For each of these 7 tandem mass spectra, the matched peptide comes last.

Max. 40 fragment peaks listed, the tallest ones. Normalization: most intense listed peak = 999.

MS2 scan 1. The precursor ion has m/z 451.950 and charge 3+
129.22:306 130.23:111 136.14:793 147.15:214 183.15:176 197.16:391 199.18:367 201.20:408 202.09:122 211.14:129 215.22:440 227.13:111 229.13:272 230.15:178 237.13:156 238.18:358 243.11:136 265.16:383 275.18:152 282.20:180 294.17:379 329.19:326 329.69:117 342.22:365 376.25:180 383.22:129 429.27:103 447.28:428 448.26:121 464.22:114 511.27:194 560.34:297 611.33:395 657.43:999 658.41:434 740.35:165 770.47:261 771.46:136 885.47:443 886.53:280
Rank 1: EIIIDLPLATKK
Posterior probability: 0.99
Theoretical neutral mass: 1352.8279 Da
Intensity explained: 44%
Residues whose order the peaks leave open: E1-I2
Peak labels: {"147.15": "y1", "215.22": "a2", "243.11": "b2", "275.18": "y2", "329.19": "y6++", "376.25": "y3", "429.27": "y4-H2O", "447.28": "y4", "448.26": "y4 13C", "560.34": "y5", "657.43": "y6", "658.41": "y6 13C", "770.47": "y7", "771.46": "y7 13C", "885.47": "y8", "886.53": "y8 13C"}

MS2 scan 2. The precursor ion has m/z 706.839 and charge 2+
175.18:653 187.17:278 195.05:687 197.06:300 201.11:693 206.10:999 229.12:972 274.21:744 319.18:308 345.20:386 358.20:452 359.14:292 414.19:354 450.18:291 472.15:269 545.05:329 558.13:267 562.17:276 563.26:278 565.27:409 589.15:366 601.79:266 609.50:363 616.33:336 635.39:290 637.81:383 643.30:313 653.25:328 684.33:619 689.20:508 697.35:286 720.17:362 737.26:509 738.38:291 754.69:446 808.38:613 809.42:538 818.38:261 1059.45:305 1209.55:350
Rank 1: VEVNYATADMTAK
Posterior probability: 0.99
Theoretical neutral mass: 1411.6653 Da
Intensity explained: 24%
Residues whose order the peaks leave open: V1-E2, V3-Y5, T7-A8, T11-K13
Peak labels: {"201.11": "a2", "229.12": "b2", "319.18": "y3", "450.18": "y4", "565.27": "y5", "737.26": "y7", "738.38": "y7 13C", "808.38": "y8"}

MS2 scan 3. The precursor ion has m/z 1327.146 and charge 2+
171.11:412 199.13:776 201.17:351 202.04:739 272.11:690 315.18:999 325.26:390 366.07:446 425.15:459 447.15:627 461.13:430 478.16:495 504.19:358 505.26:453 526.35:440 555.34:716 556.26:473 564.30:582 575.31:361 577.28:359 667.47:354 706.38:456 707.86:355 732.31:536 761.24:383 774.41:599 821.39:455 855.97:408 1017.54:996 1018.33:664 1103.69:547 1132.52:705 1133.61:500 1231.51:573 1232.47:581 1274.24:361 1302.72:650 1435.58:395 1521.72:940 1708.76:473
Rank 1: DILSNYLQADSMAVDTETMGLLPR
Posterior probability: 0.90
Theoretical neutral mass: 2652.2775 Da
Intensity explained: 30%
Residues whose order the peaks leave open: D1-Y6, L7-D10, S11-M12, T16-M19, G20-L22, P23-R24
Peak labels: {"201.17": "a2", "272.11": "y2", "555.34": "y5", "706.38": "b6", "761.24": "y14++", "1017.54": "y9", "1132.52": "y10", "1231.51": "y11", "1302.72": "y12", "1521.72": "b14"}

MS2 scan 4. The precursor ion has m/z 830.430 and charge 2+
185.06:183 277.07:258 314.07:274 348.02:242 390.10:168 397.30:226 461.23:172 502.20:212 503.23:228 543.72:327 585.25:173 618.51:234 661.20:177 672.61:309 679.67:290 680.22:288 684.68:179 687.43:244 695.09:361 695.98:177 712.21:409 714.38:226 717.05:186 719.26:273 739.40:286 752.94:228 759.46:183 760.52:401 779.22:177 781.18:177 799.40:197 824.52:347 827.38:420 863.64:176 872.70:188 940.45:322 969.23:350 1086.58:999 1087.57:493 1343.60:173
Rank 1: LAEM(ox)LPDEKDELIK
Posterior probability: 0.90
Theoretical neutral mass: 1658.8437 Da
Intensity explained: 24%
Residues whose order the peaks leave open: L1-A2, P6-D10, E11-K14
Peak labels: {"185.06": "b2", "314.07": "b3", "461.23": "b4", "502.20": "y4", "543.72": "y9++", "1086.58": "y9", "1087.57": "y9 13C"}

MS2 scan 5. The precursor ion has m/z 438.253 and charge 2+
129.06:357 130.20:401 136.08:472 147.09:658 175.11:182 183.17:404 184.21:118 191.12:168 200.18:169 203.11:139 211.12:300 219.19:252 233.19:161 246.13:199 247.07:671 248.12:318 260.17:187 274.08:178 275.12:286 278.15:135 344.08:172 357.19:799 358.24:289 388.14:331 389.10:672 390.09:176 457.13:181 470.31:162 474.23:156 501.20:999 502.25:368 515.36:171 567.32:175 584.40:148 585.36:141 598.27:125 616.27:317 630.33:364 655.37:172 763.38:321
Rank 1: QYNLPIK
Posterior probability: 0.99
Theoretical neutral mass: 874.4913 Da
Intensity explained: 53%
Residues whose order the peaks leave open: Q1-Y2
Peak labels: {"129.06": "y1-H2O", "136.08": "Imm-Y", "147.09": "y1", "260.17": "y2", "274.08": "b2-H2O", "275.12": "b2-NH3", "357.19": "y3", "388.14": "b3-H2O", "389.10": "b3-NH3", "390.09": "b3-NH3 13C", "470.31": "y4", "501.20": "b4-H2O", "502.25": "b4-H2O 13C", "567.32": "y5-NH3", "584.40": "y5", "598.27": "b5-H2O", "616.27": "b5"}

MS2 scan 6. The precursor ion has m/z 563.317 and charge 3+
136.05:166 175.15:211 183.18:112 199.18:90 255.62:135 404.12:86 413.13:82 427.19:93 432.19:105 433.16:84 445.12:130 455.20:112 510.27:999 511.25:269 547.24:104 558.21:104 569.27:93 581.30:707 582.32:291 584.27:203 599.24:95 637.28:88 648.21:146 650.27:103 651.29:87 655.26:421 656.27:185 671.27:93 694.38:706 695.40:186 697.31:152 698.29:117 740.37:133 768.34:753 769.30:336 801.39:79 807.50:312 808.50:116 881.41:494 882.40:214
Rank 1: IPIDEEAIILAPTHR
Posterior probability: 0.99
Theoretical neutral mass: 1686.9305 Da
Intensity explained: 70%
Residues whose order the peaks leave open: I1-E6, T13-H14
Peak labels: {"175.15": "y1", "183.18": "a2", "255.62": "y4++", "404.12": "y7++", "413.13": "y3", "432.19": "b8-H2O++", "510.27": "y4", "511.25": "y4 13C", "581.30": "y5", "582.32": "y5 13C", "694.38": "y6", "695.40": "y6 13C", "697.31": "b6", "768.34": "b7", "769.30": "b7 13C", "807.50": "y7", "808.50": "y7 13C", "881.41": "b8", "882.40": "b8 13C"}

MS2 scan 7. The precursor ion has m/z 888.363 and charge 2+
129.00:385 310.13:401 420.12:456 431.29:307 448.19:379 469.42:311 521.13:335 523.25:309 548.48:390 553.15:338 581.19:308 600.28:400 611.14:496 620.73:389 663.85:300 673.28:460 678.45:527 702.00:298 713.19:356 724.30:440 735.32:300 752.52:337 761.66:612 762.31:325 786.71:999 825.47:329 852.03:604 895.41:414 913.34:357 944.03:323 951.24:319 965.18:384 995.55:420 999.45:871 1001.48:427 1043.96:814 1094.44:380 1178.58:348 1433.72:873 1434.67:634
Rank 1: EDC(cam)SGDLSSTGNGWYK
Posterior probability: 0.90
Theoretical neutral mass: 1774.7104 Da
Intensity explained: 17%
Residues whose order the peaks leave open: E1-L7, G11-N12, G13-W14, Y15-K16
Peak labels: {"129.00": "y1-H2O", "310.13": "y2", "553.15": "y4", "724.30": "y6", "825.47": "y7", "951.24": "b9", "999.45": "y9"}

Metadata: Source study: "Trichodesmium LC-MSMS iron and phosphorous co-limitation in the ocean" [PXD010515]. Material from Trichodesmium erythraeum IMS101 was analysed. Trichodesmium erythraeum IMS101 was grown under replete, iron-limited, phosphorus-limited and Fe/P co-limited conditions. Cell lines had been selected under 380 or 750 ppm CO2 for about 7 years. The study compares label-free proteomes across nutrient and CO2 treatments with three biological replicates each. Sample conditions: strain: IMS101. The digestion used trypsin. The spectra were recorded on Orbitrap Fusion. Expect fragment mass errors of up to 0.5 m/z.